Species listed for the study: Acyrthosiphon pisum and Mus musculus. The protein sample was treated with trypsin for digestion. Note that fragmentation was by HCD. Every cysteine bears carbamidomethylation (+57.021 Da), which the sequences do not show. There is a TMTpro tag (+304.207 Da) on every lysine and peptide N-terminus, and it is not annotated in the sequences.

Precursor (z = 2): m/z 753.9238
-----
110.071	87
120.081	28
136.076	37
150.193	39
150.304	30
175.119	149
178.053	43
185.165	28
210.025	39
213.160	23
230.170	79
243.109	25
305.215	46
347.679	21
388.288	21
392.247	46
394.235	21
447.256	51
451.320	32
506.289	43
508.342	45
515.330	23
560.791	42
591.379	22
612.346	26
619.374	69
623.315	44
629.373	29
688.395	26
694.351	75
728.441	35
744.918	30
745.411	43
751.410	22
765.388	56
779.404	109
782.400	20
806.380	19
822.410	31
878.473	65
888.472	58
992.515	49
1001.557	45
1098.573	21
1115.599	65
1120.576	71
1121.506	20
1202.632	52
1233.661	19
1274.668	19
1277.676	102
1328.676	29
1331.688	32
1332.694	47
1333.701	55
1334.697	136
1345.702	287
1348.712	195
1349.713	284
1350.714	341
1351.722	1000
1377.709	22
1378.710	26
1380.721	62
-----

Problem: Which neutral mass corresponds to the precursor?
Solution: The calculation (m/z − 1.00728) × 2 returns 1505.833 Da.

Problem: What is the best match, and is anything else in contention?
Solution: SNLCVNQIVR [99%]

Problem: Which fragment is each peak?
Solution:
y1	175.119
tag ion	305.215
b1	392.247
b2	506.289
y4	515.330
a3	591.379
y5-NH3	612.346
b3	619.374
y5	629.373
y6	728.441
precursor-H2O++	744.918
precursor-NH3++	745.411
a4	751.410
b4	779.404
b5	878.473
y7	888.472
b6	992.515
y8	1001.557
y9-NH3	1098.573
y9	1115.599
b7	1120.576
b8	1233.661

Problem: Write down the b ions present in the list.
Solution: b1, b2, b3, b4, b5, b6, b7 and b8.

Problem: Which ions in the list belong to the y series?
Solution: y1, y4, y5, y6, y7, y8 and y9.

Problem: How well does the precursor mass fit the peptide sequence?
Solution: Error in ppm: +1.4 (calculated m/z 753.9227).